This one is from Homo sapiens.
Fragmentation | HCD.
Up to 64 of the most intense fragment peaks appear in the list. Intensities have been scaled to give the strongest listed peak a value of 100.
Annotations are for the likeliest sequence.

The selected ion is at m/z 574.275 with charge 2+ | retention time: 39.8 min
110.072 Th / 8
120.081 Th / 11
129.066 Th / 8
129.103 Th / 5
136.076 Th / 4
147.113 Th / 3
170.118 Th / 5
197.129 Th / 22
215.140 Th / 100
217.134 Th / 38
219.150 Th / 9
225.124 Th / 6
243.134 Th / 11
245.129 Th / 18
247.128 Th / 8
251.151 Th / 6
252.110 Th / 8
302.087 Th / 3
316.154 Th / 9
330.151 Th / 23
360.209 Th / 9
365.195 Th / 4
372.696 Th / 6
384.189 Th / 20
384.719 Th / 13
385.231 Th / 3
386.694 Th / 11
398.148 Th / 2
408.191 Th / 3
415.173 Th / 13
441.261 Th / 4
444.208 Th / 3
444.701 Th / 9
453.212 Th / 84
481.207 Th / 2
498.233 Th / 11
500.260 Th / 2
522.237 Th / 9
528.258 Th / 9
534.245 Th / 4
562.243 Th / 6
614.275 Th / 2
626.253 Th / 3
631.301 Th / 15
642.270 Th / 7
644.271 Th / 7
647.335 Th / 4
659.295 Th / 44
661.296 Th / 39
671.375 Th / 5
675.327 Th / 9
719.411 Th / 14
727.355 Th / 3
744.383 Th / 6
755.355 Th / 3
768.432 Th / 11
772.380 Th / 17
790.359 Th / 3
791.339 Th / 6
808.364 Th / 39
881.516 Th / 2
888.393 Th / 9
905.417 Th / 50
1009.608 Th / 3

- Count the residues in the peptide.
  A total of 9 residues.

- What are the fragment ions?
  110.07 H immonium, 120.08 F immonium, 136.08 Y immonium, 215.14 a2, 217.13 int PF-CO, 225.12 b2-H2O, 243.13 b2, 245.13 int PF, 247.13 y2, 251.15 int HL, 252.11 int NH, 365.20 int NHL, 384.19 y3, 408.19 int PFY, 415.17 int YNH, 444.21 y7-H2O 2+, 444.70 y7-NH3 2+, 453.21 y7 2+, 481.21 y4-NH3, 498.23 y4, 522.24 int PFYN, 528.26 int YNHL, 562.24 int FYNH, 644.27 y5-NH3, 659.30 int PFYNH, 661.30 y5, 772.38 int PFYNHL, 790.36 y6-H2O, 791.34 y6-NH3, 808.36 y6, 888.39 y7-NH3, 905.42 y7

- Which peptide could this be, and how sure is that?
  {"EIPFYNHLD": "secure"}

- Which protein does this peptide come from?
  Gastric triacylglycerol lipase (LIPF, P07098), residues 366 to 374.